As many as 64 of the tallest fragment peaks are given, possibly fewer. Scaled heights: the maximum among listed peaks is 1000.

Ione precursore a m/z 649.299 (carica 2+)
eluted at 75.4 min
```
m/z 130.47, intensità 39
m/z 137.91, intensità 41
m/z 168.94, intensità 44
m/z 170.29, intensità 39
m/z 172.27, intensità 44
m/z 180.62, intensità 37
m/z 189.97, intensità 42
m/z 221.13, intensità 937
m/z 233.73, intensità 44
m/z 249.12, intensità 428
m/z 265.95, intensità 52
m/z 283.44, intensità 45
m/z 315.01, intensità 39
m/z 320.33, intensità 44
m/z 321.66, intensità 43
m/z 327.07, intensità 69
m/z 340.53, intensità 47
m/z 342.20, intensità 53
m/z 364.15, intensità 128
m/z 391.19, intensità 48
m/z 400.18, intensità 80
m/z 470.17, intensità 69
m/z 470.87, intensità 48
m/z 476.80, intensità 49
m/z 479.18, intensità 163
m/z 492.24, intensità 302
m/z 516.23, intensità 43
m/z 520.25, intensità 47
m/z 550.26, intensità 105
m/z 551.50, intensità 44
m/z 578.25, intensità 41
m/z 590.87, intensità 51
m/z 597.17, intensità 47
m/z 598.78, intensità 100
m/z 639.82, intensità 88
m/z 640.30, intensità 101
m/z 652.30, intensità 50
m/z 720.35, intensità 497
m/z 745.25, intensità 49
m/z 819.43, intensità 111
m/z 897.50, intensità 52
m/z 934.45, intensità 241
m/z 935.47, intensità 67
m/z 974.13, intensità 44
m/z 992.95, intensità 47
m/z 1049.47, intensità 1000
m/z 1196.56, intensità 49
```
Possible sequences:
* TFDDVK[Succinyl]TTDR (firm, 99%)
Mods: succinylation on K6
Calculated mass: 1296.5834 Da
Share of listed intensity explained: 72%
Bonds covered: 7 of 9
Protein: Succinate dehydrogenase [ubiquinone] flavoprotein subunit, mitochondrial (SDH1, Q00711)
Protein's organism: Saccharomyces cerevisiae
Order not shown by the fragments: T8-R10
Peaks accounted for: 221.13 [a2], 249.12 [b2], 364.15 [b3], 391.19 [y3], 479.18 [b4], 492.24 [y4], 516.23 [y8-H2O²⁺], 578.25 [b5], 598.78 [y9²⁺], 640.30 [precursor-H2O²⁺], 720.35 [y5], 819.43 [y6], 934.45 [y7], 1049.47 [y8], 1196.56 [y9]

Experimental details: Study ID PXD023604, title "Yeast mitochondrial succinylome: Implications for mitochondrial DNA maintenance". Source organism: Saccharomyces cerevisiae. Sample conditions: material: mitochondria (mitoplasts); genotype: wild type; extract: anti-succinyllysine enrichment. The peptides result from digestion with trypsin. The peptide ions were fragmented by HCD; the mass spectrometer was LTQ Orbitrap Elite.